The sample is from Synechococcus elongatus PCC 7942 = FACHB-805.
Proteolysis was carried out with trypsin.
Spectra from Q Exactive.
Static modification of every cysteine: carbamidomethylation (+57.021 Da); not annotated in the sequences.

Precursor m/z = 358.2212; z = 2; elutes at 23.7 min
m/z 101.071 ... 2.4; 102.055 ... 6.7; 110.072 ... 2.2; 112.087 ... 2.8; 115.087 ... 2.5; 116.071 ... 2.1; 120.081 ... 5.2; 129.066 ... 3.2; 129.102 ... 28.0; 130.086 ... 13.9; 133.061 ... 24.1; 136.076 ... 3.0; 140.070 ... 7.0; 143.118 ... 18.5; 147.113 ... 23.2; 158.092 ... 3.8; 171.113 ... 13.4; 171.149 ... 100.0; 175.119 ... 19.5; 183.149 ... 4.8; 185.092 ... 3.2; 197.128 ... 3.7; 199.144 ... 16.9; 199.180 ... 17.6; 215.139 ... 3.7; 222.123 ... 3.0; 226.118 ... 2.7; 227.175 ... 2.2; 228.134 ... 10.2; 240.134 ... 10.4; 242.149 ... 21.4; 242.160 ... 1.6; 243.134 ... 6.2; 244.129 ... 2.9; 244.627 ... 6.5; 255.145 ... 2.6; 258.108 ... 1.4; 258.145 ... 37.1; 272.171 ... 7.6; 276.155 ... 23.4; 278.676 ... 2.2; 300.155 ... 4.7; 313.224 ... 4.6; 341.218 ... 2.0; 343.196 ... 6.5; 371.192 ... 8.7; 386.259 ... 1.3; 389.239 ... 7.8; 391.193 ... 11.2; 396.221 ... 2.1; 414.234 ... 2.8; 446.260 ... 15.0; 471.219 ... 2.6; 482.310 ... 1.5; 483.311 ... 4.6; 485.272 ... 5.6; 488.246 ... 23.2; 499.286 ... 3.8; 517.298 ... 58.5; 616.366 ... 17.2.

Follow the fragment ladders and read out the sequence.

For the precursor at m/z 358.2212 in charge state 2+, the neutral mass is 714.428 Da.

y ions: C-terminus first, starting mass water plus a proton (19.018):
y1 147.113: +128.095 = K
y2 276.155: +129.042 = E
y3 389.239: +113.084 = L/I
y4 446.260: +57.021 = G
y5 517.298: +71.038 = A
y6 616.366: +99.068 = V
Subtract the last y ion from the whole peptide (MH+): 99.07 = V

Peptide matched to the spectrum: VVAGLEK, computed mass 714.428 Da. These steps cannot tell L from I.

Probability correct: 0.99
Peak assignments: [(101.071, "int AG-CO"), (102.055, "imm E"), (129.066, "int AG"), (129.102, "y1-H2O"), (130.086, "y1-NH3"), (143.118, "int VA-CO"), (147.113, "y1"), (171.113, "int VA"), (171.149, "a2"), (199.144, "b2"), (215.139, "int LE-CO"), (228.134, "int VAG"), (242.149, "int AGL"), (243.134, "int LE"), (258.145, "y2-H2O"), (276.155, "y2"), (300.155, "int GLE"), (341.218, "int VAGL"), (371.192, "int AGLE"), (389.239, "y3"), (446.260, "y4"), (499.286, "y5-H2O"), (517.298, "y5"), (616.366, "y6")]